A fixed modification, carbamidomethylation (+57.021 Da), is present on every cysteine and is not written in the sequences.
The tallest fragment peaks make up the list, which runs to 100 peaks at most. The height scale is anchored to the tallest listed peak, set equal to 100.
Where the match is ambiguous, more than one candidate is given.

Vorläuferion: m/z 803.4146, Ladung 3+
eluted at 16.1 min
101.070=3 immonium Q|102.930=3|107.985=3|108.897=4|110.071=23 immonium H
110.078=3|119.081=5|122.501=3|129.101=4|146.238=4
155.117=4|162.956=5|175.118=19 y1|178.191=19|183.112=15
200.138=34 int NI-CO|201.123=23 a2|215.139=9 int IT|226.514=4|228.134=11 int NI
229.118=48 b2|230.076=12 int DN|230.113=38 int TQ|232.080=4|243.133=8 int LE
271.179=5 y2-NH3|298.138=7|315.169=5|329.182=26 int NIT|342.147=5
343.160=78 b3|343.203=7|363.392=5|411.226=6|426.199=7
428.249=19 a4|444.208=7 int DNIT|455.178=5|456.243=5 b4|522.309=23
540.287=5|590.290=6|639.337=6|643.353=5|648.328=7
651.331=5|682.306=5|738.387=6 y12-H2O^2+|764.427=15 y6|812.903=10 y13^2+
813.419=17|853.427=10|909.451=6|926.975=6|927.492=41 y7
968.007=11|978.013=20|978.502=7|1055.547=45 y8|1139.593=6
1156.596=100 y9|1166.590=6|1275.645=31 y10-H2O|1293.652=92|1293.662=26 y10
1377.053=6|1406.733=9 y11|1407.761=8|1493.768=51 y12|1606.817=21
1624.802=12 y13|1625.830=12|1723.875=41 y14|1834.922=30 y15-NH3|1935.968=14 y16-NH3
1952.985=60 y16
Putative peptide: LDNITQVMSLHTQYLESFLR
Match confidence: 99%
PTMs: none | Molecular formula: C107H170N28O33S | Mass error: +0.6 ppm | Matched intensity: 67% | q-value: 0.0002

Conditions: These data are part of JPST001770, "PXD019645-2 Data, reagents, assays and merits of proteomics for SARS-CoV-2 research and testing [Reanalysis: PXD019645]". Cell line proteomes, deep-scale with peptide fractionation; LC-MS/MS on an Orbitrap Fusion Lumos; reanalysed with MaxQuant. Proteolysis: trypsin. Acquired on Orbitrap Fusion Lumos.